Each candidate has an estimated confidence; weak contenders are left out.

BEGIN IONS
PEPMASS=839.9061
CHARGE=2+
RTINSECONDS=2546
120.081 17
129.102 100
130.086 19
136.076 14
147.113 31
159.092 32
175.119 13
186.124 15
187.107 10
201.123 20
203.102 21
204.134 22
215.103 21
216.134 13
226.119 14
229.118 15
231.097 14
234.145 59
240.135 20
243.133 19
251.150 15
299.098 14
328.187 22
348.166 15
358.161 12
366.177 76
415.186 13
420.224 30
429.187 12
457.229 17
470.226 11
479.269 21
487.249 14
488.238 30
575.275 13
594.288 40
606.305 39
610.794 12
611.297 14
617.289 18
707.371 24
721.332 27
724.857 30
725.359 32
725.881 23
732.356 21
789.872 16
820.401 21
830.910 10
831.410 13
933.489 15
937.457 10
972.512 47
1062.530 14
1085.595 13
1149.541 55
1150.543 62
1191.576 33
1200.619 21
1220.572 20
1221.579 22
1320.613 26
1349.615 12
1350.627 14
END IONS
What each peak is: y1 +K = 147.11, y2 +S = 234.15, y3 +W = 420.22, y4 +W = 606.31, y5 +D = 721.33, y6 +V = 820.40, y7 +I = 933.49, y8 +E = 1062.53, y9 +E = 1191.58, y10 +E = 1320.61, y11^2+ +K = 724.86, b2 +TE = 231.10, b4 +KE = 488.24, b5 +E = 617.29, y1-H2O = 129.10, y1-NH3 = 130.09, y2-H2O = 216.13, b4-H2O = 470.23, a2 = 203.10, precursor-H2O^2+ = 830.91, int. IVD = 328.19, int. EIVD = 457.23, Imm-W = 159.09, y11^2+ isotope = 725.36, precursor-H2O^2+ isotope = 831.41
Peptide: TEKEEEIVDWWSK
Match confidence: 99%
Modifications: none
Formula: C76H111N17O26
Theoretical neutral mass: 1677.7886 Da
Mass error: +5.4 ppm
Protein match: Myoferlin (MYOF, Q9NZM1)
Location: 1444-1456

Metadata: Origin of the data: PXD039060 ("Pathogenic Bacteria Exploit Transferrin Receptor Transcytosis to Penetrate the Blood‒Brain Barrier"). Organism: Homo sapiens. Bacteria cross-linked to magnetic beads infected HBMECs (4 h); cells lysed by needle, bacteria-containing vesicles isolated magnetically, boiled in SDS buffer, SDS-PAGE; LC-MS/MS on Q Exactive HF, Proteome Discoverer. Conditions of this sample: strain: HBMEC (human brain microvascular endothelial cells). Protease: trypsin. Acquisition: HCD on Q Exactive HF.